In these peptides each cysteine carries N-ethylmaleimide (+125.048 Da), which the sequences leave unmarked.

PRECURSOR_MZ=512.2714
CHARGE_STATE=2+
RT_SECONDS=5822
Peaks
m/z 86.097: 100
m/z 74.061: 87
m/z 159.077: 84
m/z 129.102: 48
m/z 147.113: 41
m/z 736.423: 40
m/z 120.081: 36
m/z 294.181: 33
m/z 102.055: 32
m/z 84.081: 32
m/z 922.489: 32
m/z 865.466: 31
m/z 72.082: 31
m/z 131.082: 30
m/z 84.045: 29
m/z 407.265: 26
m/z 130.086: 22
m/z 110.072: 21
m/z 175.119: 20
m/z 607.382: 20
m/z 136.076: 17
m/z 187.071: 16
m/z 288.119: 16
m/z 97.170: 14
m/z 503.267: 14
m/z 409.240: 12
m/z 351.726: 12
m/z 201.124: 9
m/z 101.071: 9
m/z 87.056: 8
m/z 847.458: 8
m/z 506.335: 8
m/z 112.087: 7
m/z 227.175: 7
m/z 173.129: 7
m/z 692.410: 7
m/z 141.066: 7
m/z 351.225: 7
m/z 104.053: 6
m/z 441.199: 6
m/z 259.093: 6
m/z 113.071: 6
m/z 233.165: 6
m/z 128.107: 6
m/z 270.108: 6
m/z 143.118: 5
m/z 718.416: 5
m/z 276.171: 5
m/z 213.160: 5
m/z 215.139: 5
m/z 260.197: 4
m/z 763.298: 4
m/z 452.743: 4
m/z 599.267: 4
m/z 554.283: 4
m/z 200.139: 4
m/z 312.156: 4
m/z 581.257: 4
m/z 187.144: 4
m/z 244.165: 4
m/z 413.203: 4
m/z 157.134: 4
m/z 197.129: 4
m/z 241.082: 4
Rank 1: TGEETVLFK, 99%
Modified residues: none
Molecular formula: C46H74N10O16
Error: -0.2 ppm
Share of listed intensity explained: 80%
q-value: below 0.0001
Peak labels: immonium V (72.08), a1 (74.06), immonium E-H2O (84.05), immonium K-NH3 (84.08), immonium L/I (86.10), immonium E (102.06), immonium F (120.08), y1-H2O (129.10), y1-NH3 (130.09), a2 (131.08), b2-H2O (141.07), y1 (147.11), b2 (159.08), TV-CO internal (173.13), GE internal (187.07), TV internal (201.12), VL internal (213.16), EE-H2O internal (241.08), EE internal (259.09), b3-H2O (270.11), y2-H2O (276.17), b3 (288.12), y2 (294.18), y3 (407.27), y8-H2O++ (452.74), precursor-H2O++ (503.27), y4 (506.34), b6-H2O (599.27), y5 (607.38), y6-H2O (718.42), y6 (736.42), y7-H2O (847.46), y7 (865.47), y8 (922.49)

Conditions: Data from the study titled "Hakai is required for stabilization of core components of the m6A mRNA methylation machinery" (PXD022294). Sampled organism(s): Drosophila melanogaster. Enzyme: trypsin. MS instrument: Q Exactive Plus | fragmentation: HCD.